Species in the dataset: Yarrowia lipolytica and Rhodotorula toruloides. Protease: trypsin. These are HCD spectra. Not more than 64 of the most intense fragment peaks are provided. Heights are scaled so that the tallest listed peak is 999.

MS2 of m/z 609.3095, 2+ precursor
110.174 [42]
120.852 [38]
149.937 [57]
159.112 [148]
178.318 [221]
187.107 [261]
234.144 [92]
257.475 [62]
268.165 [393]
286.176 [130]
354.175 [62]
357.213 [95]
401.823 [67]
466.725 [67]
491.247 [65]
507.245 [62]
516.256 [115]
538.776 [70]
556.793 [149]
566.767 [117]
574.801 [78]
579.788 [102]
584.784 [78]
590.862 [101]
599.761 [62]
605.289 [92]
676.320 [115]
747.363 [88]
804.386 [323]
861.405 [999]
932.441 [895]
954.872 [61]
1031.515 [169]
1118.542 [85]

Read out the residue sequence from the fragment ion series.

The precursor ion (m/z 609.3095, charge 2+) has a neutral mass of 1216.604 Da.

The y ions, taken from the C-terminus, build up from water plus a proton (19.018):
y2 234.144: +215.126 = a gap that fits K + S (order open)
y? 491.247: +257.103 = a gap that fits A + W, or E + Q (order open)
y? 605.289: +114.042 = N
y? 676.320: +71.031 = A
y? 747.363: +71.043 = A
y? 804.386: +57.023 = G
y? 861.405: +57.019 = G
y? 932.441: +71.036 = A
y? 1031.515: +99.074 = V
y? 1118.542: +87.027 = S
Remaining mass between the last y ion and MH+: 99.07 = V

b series read N-terminus first; origin at a proton (1.007):
b2 187.107: +186.100 = a gap that fits S + V (order open)
b3 286.176: +99.069 = V
b4 357.213: +71.037 = A

Together the steps give VSVAGGAAN[257.103][215.126], with each open stretch written as its mass.

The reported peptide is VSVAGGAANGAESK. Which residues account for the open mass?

GAE accounts for the 257.103 gap (calc. 257.101).
SK accounts for the 215.126 gap (calc. 215.127).
Whole peptide: calculated 1216.605 Da, measured 1216.604.

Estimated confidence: confident, 99%
Peaks accounted for:
  159.112 a2
  187.107 b2
  234.144 y2
  268.165 b3-H2O
  286.176 b3
  357.213 b4
  466.725 y11^2
  491.247 y5
  516.256 y12^2
  605.289 y6
  676.320 y7
  747.363 y8
  804.386 y9
  861.405 y10
  932.441 y11
  1031.515 y12
  1118.542 y13